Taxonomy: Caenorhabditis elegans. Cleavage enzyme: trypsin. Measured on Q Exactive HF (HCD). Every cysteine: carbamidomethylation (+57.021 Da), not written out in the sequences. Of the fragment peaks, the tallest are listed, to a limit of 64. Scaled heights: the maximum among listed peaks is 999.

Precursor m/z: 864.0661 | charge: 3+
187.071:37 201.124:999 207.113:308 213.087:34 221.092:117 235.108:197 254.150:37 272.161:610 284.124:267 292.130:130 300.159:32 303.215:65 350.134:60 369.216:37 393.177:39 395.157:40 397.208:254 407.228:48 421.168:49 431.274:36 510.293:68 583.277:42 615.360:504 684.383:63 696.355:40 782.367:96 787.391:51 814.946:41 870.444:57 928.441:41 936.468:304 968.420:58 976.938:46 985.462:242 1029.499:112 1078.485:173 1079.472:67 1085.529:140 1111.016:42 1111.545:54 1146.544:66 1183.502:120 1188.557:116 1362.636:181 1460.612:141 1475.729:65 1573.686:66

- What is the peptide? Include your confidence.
  1. SIAYGEPDALINYSQADS[+79.9663]PSQKR - 0.98

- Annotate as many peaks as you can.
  [(187.071, "int(GE)"), (201.124, "b2"), (207.113, "int(AY-CO)"), (213.087, "int(PD)"), (221.092, "int(YG)"), (235.108, "int(AY)"), (254.150, "b3-H2O"), (272.161, "b3"), (284.124, "int(GEP)"), (292.130, "int(AYG)"), (303.215, "y2"), (350.134, "int(YGE)"), (397.208, "int(PDAL)"), (431.274, "y3"), (510.293, "int(PDALI)"), (615.360, "y5"), (684.383, "y6-H3PO4"), (782.367, "y6"), (870.444, "y8-H3PO4"), (936.468, "y17-H3PO4++"), (968.420, "y8"), (976.938, "y17-NH3++"), (985.462, "y17++"), (1029.499, "y19-H3PO4++"), (1078.485, "y19++"), (1079.472, "y9-NH3"), (1085.529, "y10-H3PO4"), (1111.016, "y20-H3PO4++"), (1146.544, "y21-H3PO4++"), (1183.502, "y10"), (1362.636, "y12-H3PO4"), (1460.612, "y12"), (1475.729, "y13-H3PO4"), (1573.686, "y13")]

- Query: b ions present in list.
  b2 and b3.

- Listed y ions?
  y2, y3, y5, y6, y8, y10, y12, y13, y17 and y19.